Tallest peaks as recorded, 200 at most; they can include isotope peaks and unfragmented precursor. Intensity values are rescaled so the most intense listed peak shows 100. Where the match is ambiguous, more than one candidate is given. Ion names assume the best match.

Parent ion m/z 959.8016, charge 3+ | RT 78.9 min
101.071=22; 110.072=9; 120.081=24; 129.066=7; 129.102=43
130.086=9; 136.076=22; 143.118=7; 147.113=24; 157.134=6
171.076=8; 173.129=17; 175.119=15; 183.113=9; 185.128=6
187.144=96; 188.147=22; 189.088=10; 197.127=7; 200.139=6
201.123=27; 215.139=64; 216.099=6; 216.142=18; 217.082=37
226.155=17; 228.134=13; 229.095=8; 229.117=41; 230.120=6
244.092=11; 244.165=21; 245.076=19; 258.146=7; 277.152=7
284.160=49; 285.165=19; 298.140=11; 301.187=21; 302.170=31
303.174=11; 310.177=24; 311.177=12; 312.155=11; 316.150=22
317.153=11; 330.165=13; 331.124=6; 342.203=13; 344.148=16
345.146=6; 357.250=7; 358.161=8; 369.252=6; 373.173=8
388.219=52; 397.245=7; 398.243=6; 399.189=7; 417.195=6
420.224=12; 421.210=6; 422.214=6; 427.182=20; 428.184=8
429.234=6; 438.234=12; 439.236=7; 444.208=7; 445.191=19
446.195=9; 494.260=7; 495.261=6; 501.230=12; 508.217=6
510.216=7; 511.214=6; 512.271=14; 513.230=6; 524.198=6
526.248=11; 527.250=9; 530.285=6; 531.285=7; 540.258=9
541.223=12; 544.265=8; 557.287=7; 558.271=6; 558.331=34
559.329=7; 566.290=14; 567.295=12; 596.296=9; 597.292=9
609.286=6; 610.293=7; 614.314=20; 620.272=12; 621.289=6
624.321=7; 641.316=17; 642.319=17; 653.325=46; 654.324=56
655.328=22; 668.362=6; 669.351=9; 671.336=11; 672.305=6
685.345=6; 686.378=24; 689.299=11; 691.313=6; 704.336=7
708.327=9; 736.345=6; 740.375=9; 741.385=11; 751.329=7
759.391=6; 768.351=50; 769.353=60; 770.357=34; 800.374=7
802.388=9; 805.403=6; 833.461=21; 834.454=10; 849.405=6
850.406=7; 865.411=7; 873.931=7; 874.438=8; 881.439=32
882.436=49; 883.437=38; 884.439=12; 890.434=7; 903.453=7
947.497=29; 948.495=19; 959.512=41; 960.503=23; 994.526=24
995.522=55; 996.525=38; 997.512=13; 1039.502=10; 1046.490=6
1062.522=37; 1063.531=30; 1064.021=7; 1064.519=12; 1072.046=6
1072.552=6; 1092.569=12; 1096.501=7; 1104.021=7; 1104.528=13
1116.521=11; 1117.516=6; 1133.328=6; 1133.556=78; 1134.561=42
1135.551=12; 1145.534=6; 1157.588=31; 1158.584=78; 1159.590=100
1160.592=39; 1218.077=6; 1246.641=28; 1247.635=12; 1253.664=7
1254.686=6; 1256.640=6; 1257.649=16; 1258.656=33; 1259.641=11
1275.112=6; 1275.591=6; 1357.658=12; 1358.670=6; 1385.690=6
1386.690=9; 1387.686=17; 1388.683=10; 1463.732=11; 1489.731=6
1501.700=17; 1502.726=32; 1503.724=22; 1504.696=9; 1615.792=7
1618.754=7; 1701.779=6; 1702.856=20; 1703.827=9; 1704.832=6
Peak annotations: 147.113 y1, 244.165 y2, 301.187 y3, 388.219 y4, 686.378 y7, 947.497 y9, 1062.522 y10, 1133.556 y11, 1246.641 y12, 1489.731 y14, 873.931 y16(2+), 217.082 b2, 330.165 b3, 444.208 b4, 671.336 b6, 800.374 b7, 129.102 y1-18, 130.086 y1-17, 226.155 y2-18, 284.160 y3-17, 669.351 y7-17, 1116.521 y11-17, 312.155 b3-18, 427.182 b4-17, 541.223 b5-17, 653.325 b6-18, 189.088 a2, 302.170 a3, 258.146 internal GIS, 373.173 internal KED, 501.230 internal KEDQ, 101.071 immonium Q, 120.081 immonium F, 285.165 y3-17 iso1, 303.174 a3 iso1, 428.184 b4-17 iso1, 874.438 y16(2+) iso1, 948.495 y9 iso1, 1063.531 y10 iso1, 1117.516 y11-17 iso1, 1134.561 y11 iso1, 1247.635 y12 iso1
Sequence: TDLNNLEM(+15.99)AIKEDQIADNFQGISGPK
Probability correct: 0.99
Alternative assignments: none close
Chemical formula: C122H197N33O45S | Monoisotopic mass: 2876.3862 Da | Error: -1.1 ppm | Bond coverage: 16 of 25 | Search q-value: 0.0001 | Protein: Oxidation resistance protein 1 (OXR1, Q8N573) | Protein positions: 413-438 | Taxon: Homo sapiens | Order taken from the database: T1-D2, N5-L6, M8-I10, K11-E12, D13-Q14, N18-F19, Q20-I22

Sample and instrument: The sample is from Homo sapiens. Sample details: strain: VCaP; material: prostate cancer cell line. The proteins underwent trypsin digestion. Fragmentation was carried out by HCD, with Q Exactive Plus as the instrument.